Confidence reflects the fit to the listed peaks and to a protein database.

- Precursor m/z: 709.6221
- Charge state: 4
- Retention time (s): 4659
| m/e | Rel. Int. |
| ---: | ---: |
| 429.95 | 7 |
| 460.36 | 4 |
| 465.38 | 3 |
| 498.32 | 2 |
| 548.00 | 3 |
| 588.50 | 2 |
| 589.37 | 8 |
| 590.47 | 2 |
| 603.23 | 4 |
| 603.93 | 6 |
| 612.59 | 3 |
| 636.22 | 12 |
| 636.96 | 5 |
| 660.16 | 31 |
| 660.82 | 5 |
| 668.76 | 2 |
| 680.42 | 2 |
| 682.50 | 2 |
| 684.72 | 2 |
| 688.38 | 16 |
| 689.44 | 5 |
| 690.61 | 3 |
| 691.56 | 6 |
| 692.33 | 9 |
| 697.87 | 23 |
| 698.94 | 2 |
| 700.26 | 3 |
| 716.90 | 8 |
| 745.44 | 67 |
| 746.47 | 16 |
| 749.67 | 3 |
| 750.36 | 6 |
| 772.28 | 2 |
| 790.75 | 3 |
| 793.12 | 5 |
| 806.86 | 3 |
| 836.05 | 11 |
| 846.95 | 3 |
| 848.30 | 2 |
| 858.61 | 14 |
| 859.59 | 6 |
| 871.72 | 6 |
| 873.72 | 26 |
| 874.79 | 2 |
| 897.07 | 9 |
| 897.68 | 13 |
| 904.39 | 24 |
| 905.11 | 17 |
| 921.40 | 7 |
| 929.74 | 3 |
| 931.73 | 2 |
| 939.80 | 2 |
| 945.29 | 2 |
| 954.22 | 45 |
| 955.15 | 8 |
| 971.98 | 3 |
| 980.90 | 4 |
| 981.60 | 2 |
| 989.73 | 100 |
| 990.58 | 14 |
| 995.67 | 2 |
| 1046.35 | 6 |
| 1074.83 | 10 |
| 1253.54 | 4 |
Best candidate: AHN[Deamidated]GEIGDSIVELDKLDVALGVEELAK 85%
Chemical formula: C123H203N31O45; Precursor mass error: +1.5 ppm; Bonds covered: 13 of 26; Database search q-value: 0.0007; Source protein: Phosphoglycerate kinase (pgk, A0A1H5UGK6); Residues: 248-274; Observed mass: 2834.459 Da; Stretches of unproven order: A1-G7, D8-I10, E12-L16, A26-K27
Fragment matches:
y4	460.36
y5	589.37
y6	688.38
y7	745.44
y8	858.61
y9	929.74
y16(2+)	871.72
b7	680.42
b10	995.67
b16(2+)	846.95
b17(2+)	904.39
b18(2+)	954.22
b19(2+)	989.73
b20(3+)	697.87
b21(2+)	1074.83
b21(3+)	716.90
b24(3+)	836.05
b25(3+)	873.72
b19(3+) or b13-H2O(2+)	660.16
y5 isotope	590.47
y6 isotope	689.44
y7 isotope	746.47
y8 isotope	859.59

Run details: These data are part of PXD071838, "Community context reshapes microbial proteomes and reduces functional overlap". Seven gut bacterial species were grown in YCFA medium with wheat straw fiber or fructose as single cultures, pairwise cultures and four-member consortia to test how community partners reshape each species' proteome. Cell pellets and culture supernatants were profiled by GeLC-MS/MS or fractionated shotgun proteomics. The protease used was trypsin. Spectra were acquired by CID fragmentation. Fragments were measured at unit resolution, so match them within 0.5 m/z.